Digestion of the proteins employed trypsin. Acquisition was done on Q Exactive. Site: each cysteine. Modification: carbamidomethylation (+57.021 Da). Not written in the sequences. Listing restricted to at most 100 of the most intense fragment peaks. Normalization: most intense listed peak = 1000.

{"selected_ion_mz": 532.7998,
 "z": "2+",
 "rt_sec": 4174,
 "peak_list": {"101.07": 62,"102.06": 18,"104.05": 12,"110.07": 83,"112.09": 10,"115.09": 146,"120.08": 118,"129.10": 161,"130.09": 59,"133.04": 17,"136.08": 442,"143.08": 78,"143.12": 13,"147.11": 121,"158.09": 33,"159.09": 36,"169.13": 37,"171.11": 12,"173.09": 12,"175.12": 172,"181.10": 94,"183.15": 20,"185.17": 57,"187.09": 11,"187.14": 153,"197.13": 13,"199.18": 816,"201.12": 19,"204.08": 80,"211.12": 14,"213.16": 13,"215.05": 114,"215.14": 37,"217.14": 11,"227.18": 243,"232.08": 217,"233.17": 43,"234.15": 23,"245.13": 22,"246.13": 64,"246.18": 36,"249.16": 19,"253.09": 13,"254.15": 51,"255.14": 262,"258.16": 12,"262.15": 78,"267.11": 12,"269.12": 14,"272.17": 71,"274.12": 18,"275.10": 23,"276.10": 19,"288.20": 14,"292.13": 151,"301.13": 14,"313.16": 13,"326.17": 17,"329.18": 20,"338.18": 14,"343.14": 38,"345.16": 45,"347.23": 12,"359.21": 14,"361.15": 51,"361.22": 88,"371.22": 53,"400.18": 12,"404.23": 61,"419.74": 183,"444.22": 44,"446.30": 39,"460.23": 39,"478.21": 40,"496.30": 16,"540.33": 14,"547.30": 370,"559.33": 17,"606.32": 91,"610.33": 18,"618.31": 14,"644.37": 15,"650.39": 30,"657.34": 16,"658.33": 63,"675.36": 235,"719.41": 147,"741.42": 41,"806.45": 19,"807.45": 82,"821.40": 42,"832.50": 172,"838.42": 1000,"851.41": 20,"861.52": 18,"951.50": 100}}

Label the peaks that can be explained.
175.12: y1 +R
262.15: y2 +S
361.22: y3 +V
547.30: y4 +W
675.36: y5 +Q
338.18: y5++
838.42: y6 +Y
951.50: y7 +I
227.18: b2 +LI
158.09: y1-NH3
245.13: y2-NH3
657.34: y5-H2O
658.33: y5-NH3
329.18: y5-H2O++
821.40: y6-NH3
199.18: a2
292.13: internal-YQ
478.21: internal-YQW
101.07: immonium Q
112.09: immonium R-NH3
136.08: immonium Y
159.09: immonium W

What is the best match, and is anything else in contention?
{"LIYQWVSR": "99%"}

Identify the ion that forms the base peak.
The annotation at m/z 838.42 is y6, which stands for the last 6 residues (YQWVSR), charge 1+.

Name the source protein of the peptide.
Vacuolar protein-sorting-associated protein 25 (VPS25, Q9BRG1), residues 110 to 117.

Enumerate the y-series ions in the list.
y1, y2, y3, y4, y5, y6 and y7.

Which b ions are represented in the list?
b2.